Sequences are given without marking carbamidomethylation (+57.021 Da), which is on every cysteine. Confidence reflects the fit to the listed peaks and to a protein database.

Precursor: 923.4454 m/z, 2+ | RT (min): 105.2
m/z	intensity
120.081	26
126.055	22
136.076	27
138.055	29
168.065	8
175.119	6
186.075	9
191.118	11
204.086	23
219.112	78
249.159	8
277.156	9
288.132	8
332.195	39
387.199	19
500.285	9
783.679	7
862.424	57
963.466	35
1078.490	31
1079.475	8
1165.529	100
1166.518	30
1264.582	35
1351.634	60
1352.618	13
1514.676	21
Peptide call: FALYSVSDTPETTTASR 99%
Modifications: none
Molecular formula: C80H124N20O30
Mass error: -1.6 ppm
Bond coverage: 9 of 16
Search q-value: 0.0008
Observed mass: 1844.876 Da
Order not fixed by the main ion series: F1-A2, P10-S16
Explained peaks:
120.081,imm. F
136.076,imm. Y
175.119,y1
191.118,a2
219.112,b2
249.159,internal-LY-CO
277.156,internal-LY
332.195,b3
862.424,y8
963.466,y9
1078.490,y10
1165.529,y11
1264.582,y12
1351.634,y13
1514.676,y14

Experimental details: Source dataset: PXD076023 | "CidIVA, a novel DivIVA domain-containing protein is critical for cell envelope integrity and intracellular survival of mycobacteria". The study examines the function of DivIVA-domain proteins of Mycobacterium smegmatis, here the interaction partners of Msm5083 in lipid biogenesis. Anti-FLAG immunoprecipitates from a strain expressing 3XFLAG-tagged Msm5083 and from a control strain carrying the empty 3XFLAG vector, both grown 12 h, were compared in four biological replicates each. Sample details: organism: Mycobacterium smegmatis; material: cell lysate immunoprecipitate; treatment: anti-FLAG pull-down; time: 12 h growth. Proteolysis: trypsin. Instrument: orbitrap (fragmentation by HCD).